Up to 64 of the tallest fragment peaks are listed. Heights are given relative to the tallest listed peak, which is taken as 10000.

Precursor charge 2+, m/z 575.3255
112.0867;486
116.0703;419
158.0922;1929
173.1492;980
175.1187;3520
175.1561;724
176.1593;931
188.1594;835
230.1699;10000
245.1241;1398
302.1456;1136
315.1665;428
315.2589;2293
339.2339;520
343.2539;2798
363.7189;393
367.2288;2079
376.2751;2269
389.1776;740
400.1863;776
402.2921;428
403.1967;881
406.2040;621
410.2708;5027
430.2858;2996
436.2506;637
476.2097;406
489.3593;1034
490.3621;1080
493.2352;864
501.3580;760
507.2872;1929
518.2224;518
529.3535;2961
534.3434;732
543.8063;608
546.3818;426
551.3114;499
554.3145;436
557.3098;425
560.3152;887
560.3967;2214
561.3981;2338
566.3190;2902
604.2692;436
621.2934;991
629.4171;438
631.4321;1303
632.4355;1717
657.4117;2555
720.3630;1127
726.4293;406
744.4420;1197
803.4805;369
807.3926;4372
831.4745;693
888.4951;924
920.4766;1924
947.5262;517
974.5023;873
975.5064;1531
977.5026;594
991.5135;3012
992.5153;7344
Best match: (tmt)-LSVQSSGSR (firm, 99%)
Mods: a TMT 6/10/11-plex tag on the N-terminus
Molecular formula: C44[13C]4H85N14[15N]O17
Intensity explained: 51%
Bonds covered: 8 of 8
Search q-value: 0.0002
Protein match: Exocyst complex component 1 (Exoc1, Q8R3S6)
Position in protein: 477-485
Residues the ladder does not order: none
Fragment ions: 112.0867: Imm-R-NH3, 158.0922: y1-NH3, 175.1187: y1, 230.1699: cleaved tag, 245.1241: y2-NH3, 302.1456: y3-NH3, 315.1665: internal SVQ, 315.2589: a1, 343.2539: b1, 389.1776: y4-NH3, 402.2921: a2, 406.2040: y4, 430.2858: b2, 476.2097: y5-NH3, 493.2352: y5, 501.3580: a3, 529.3535: b3, 566.3190: precursor-H2O 2+, 604.2692: y6-NH3, 621.2934: y6, 629.4171: a4, 657.4117: b4, 720.3630: y7, 726.4293: b5-H2O, 744.4420: b5, 803.4805: a6, 807.3926: y8, 831.4745: b6, 888.4951: b7

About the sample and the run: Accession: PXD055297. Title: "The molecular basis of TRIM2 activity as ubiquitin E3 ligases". Species in the dataset: Homo sapiens and Mus musculus. Recorded for this sample: method: TMT isobaric labelling, high pH reversed-phase fractionation, nanoLC-MS/MS DDA; fraction: fraction 10. Digested with trypsin. How were the ions fragmented? By HCD.